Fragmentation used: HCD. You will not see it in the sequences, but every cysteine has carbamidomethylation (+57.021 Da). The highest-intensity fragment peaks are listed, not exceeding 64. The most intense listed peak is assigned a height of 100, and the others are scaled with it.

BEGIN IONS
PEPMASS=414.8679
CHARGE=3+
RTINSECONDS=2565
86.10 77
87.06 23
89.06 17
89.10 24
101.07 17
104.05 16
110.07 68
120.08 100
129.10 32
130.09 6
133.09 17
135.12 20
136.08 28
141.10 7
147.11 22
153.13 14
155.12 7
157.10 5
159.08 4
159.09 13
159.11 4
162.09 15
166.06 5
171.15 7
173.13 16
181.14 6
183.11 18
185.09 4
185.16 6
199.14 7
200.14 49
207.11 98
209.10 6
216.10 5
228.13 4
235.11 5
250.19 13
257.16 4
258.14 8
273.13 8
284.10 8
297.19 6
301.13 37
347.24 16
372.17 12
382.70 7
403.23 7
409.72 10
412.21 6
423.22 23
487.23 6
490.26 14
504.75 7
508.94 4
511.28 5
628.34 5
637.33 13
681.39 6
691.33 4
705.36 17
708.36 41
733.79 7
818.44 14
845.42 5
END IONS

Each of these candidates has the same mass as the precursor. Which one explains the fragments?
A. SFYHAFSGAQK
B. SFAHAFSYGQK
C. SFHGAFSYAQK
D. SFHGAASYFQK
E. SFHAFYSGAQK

Candidate A.

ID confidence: 0.99
Assignments: 101.07 is imm Q, 110.07 is imm H, 120.08 is imm F, 129.10 is y1-18, 130.09 is y1-17, 136.08 is imm Y, 147.11 is y1, 207.11 is a2, 209.10 is int HA, 216.10 is int SGA, 235.11 is b2, 257.16 is y2-18, 258.14 is y2-17, 273.13 is int YH-28, 301.13 is int YH, 372.17 is int YHA, 403.23 is y4, 423.22 is y8^2+, 490.26 is y5, 504.75 is y9^2+, 637.33 is y6, 691.33 is y7-17, 708.36 is y7, 845.42 is y8